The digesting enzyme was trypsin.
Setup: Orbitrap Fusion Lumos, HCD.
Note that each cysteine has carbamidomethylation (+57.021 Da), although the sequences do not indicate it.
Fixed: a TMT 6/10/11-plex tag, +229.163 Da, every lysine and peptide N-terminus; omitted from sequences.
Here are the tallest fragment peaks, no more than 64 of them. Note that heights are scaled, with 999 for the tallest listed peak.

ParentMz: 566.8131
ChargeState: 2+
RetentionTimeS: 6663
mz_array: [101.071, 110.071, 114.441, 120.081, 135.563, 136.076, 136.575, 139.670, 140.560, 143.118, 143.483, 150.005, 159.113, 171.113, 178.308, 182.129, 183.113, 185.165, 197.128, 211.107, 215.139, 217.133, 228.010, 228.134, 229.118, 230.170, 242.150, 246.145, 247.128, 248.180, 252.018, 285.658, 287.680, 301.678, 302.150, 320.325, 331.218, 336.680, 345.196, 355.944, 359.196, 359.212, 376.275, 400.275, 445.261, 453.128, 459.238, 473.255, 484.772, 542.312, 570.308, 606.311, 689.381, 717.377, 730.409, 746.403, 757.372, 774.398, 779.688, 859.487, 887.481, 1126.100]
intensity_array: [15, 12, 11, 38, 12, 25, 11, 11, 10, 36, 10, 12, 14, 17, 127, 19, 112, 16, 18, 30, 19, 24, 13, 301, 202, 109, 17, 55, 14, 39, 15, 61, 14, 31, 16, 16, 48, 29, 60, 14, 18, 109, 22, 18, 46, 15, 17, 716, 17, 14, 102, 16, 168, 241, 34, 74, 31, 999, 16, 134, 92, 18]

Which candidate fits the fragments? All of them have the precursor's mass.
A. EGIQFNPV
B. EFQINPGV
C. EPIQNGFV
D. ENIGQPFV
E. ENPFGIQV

E, ENPFGIQV. In terms of matched b and y ions, the counts are 2 for A, 1 for B, 1 for C, 2 for D and 7 for E.

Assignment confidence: near certain
Peak assignments:
* 774.398 = b5
* 473.255 = b2
* 228.134 = y2-H2O
* 717.377 = b4
* 229.118 = y2-NH3
* 689.381 = a4
* 859.487 = a6
* 230.170 = tag ion
* 359.212 = b1
* 570.308 = b3
* 887.481 = b6
* 746.403 = a5
* 246.145 = y2
* 331.218 = a1
* 445.261 = a2
* 120.081 = immonium F
* 143.118 = internal GI-CO
* 757.372 = b5-NH3
* 171.113 = internal GI
* 242.150 = internal IQ
* 302.150 = internal PFG
* 101.071 = immonium Q
* 542.312 = a3